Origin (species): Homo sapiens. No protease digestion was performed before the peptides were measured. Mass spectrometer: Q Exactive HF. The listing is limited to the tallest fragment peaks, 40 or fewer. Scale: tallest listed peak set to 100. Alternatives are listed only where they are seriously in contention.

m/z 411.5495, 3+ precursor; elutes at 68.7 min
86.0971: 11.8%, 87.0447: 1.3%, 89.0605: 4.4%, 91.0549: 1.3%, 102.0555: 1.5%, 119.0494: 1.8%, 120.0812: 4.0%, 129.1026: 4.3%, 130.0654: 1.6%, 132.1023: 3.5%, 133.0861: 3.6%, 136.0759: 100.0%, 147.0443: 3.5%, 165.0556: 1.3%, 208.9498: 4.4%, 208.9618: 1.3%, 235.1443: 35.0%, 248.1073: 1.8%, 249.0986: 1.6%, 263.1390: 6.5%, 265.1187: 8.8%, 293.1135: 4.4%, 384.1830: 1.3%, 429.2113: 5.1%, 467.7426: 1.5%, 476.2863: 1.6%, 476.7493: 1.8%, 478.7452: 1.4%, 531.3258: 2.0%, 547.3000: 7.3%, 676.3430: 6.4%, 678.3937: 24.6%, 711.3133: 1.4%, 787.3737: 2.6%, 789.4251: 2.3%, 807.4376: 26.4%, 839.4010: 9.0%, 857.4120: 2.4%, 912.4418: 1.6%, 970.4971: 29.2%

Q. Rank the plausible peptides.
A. {"YVYEFRDKL": "99%"}

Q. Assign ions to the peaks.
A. L/I immonium = 86.0971 | E immonium = 102.0555 | F immonium = 120.0812 | y(1) = 132.1023 | Y immonium = 136.0759 | a(2) = 235.1443 | b(2) = 263.1390 | internal YE-CO = 265.1187 | internal YE = 293.1135 | y(7)-H2O(2+) = 476.7493 | y(4) = 531.3258 | internal FRDK = 547.3000 | y(5) = 678.3937 | y(6)-H2O = 789.4251 | y(6) = 807.4376 | y(7) = 970.4971

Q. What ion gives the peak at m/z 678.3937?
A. The peak at m/z 678.3937 is assigned to y(5), which represents the last 5 residues (FRDKL), charge 1+.

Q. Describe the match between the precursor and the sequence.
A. We calculate m/z 411.5485, so the error is +2.4 ppm.